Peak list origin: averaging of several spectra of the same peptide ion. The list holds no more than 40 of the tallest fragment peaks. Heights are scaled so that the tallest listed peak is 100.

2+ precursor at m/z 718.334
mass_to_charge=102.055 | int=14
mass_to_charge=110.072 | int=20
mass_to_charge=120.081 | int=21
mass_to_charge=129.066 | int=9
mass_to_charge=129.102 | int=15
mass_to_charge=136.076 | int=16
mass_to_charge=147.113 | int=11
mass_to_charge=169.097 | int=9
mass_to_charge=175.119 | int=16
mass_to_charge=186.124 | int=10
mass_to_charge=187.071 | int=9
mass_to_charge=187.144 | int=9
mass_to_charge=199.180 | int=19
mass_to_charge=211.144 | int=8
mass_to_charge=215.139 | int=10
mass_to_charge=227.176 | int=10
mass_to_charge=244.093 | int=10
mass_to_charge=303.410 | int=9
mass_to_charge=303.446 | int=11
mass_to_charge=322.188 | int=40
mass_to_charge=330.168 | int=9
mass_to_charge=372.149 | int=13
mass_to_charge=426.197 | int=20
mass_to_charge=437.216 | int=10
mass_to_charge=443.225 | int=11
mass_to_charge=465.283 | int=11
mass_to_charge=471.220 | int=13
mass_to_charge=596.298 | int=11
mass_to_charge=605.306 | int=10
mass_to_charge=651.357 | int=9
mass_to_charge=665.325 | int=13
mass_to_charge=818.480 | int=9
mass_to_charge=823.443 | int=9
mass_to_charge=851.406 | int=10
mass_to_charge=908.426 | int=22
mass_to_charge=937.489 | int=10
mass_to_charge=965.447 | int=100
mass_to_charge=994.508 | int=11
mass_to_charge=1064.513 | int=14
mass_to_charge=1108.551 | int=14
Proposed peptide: AGENVGGWIDDFR
How sure: 99%
Other possibilities: n/a
PTMs: none; Molecular formula: C63H90N18O21; Calculated mass: 1434.6528 Da; Bond coverage: 9 of 12
Peak labels: 965.447 -> y(8) | 322.188 -> y(2) | 908.426 -> y(7) | 120.081 -> F immonium | 175.119 -> y(1) | 1064.513 -> y(9) | 102.055 -> E immonium | 665.325 -> y(5) | 372.149 -> b(4) | 471.220 -> b(5) | 443.225 -> a(5) | 851.406 -> y(6) | 244.093 -> internal-EN | 437.216 -> y(3) | 129.066 -> b(2) | 187.071 -> internal-GE

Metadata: The specimen is from Escherichia coli. Fragmentation used: HCD.